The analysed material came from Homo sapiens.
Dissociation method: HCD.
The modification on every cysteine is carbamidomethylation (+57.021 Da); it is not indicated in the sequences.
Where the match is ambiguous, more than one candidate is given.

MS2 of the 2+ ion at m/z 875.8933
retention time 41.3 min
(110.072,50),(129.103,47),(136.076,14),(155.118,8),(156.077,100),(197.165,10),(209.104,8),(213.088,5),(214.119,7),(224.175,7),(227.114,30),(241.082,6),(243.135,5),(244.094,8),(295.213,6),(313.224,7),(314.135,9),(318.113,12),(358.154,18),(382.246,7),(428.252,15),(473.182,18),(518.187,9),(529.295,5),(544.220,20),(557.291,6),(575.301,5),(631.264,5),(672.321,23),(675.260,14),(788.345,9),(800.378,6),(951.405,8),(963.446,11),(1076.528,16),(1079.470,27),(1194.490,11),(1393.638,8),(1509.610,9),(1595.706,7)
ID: KIADEN[+0.9840]GAYLMADMAH
P(correct): 0.99
PTMs: deamidation on N6
Chemical formula: C74H115N19O26S2
Explained intensity: 79%
Organism: Homo sapiens
Marked peaks: {"y1": 156.077, "y2": 227.114, "y3": 358.154, "y4": 473.182, "y5": 544.220, "y6": 675.260, "y7": 788.345, "y8": 951.405, "y10": 1079.470, "y11": 1194.490, "y14": 1509.610, "b3": 313.224, "b4": 428.252, "b5": 557.291, "b6": 672.321, "b8": 800.378, "b9": 963.446, "b10": 1076.528, "b13": 1393.638, "b15": 1595.706, "y2-H2O": 209.104, "b2-H2O": 224.175, "b3-H2O": 295.213, "a5": 529.295, "int(N[+0.9840]GA)": 244.094, "int(MAD)": 318.113, "imm H": 110.072, "imm Y": 136.076}